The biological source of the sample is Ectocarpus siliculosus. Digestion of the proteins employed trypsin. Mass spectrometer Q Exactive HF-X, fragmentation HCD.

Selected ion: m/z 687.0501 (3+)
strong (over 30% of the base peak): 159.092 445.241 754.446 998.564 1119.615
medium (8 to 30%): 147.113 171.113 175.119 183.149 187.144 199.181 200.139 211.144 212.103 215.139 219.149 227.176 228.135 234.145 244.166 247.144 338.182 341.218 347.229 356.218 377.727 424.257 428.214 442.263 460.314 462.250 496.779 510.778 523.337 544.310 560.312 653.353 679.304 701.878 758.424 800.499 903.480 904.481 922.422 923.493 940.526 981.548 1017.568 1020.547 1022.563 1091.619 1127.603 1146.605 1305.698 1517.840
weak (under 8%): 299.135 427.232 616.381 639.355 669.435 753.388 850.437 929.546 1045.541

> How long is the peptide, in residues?
Residues: 19.

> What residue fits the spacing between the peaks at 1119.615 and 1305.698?
The step is 186.083; tryptophan (W) has residue mass 186.079 and matches it.

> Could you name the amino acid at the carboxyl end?
The residue is lysine (K).

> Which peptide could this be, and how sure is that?
PPSSRPLDGLVWPLVPNSK
Conf.: 99%

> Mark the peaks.
147.113  y1
159.092  imm. W
171.113  int GL
183.149  int PL-CO
211.144  int PL
212.103  int PN
234.145  y2
299.135  int PNS
377.727  y7^2+
424.257  int LVPN
427.232  y4-H2O
428.214  y4-NH3
445.241  y4
462.250  y8-NH3^2+
510.778  b10^2+
544.310  y5
560.312  b11^2+
653.353  b12^2+
701.878  b13^2+
754.446  y7
758.424  b14^2+
850.437  b8
923.493  y8-NH3
940.526  y8
981.548  y18^2+
1020.547  b10
1022.563  y9-NH3
1091.619  a11
1119.615  b11
1305.698  b12
1517.840  y14-NH3

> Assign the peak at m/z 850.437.
Identity of m/z 850.437: b8 - the first 8 residues (PPSSRPLD), charge 1+.

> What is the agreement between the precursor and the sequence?
Against the calculated m/z of 687.0493, the error is +1.1 ppm.

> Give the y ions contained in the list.
y1, y2, y4, y5, y7, y8 and y18.

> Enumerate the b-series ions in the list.
b8, b10, b11, b12, b13 and b14.